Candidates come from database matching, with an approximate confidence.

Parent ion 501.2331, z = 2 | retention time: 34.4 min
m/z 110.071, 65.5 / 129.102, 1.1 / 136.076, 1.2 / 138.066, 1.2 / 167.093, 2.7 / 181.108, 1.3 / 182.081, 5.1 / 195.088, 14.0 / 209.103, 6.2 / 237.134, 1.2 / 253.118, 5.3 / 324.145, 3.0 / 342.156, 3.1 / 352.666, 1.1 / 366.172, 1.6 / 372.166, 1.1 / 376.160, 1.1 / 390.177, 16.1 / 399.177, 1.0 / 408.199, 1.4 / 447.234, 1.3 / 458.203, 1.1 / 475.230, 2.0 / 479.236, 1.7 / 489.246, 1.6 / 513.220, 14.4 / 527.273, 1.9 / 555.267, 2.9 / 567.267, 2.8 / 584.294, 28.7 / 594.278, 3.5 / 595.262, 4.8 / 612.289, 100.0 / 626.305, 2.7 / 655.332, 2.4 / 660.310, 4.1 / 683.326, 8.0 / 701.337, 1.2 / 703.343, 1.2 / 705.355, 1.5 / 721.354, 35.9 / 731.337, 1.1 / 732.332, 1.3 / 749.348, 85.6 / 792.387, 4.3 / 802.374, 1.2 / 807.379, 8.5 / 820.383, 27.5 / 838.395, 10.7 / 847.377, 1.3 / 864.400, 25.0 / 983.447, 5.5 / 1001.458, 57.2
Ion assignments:
612.289	b6
749.348	b7
110.071	H immonium
1001.458	p
721.354	a7
584.294	a6
820.383	b8
864.400	y8
390.177	y3
513.220	b5
195.088	b2
807.379	y7
209.103	HA internal
253.118	y2
182.081	y1
595.262	b6-NH3
792.387	a8
660.310	y6
594.278	b6-H2O
342.156	b3
324.145	b3-H2O
167.093	a2
366.172	b7-H2O++
489.246	y4
408.199	GNVH internal
847.377	y8-NH3
181.108	HA-CO internal
237.134	VH internal
136.076	Y immonium
802.374	b8-H2O
372.166	y3-H2O
731.337	b7-H2O
376.160	GFGN internal
399.177	b4
Putative peptide: HGFGNVHAY
Probability: 0.99
PTMs: none
Formula: C46H60N14O12
Monoisotopic mass: 1000.4515 Da
Cleavages seen: 8 of 8
Measured neutral mass: 1000.452 Da
Residues the ladder does not order: none

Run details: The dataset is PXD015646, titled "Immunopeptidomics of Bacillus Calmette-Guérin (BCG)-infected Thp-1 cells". The sample: organism: Homo sapiens infected with Mycobacterium bovis BCG; strain: THP-1; material: macrophage-like cells (PMA-differentiated); treatment: infection with BCG-GFP; extract: HLA class I-bound peptides (W6/32 immunoprecipitation); fraction: pooled even HPLC fractions. Measurement was carried out with no protease digestion. Acquisition was done on Orbitrap Fusion Lumos.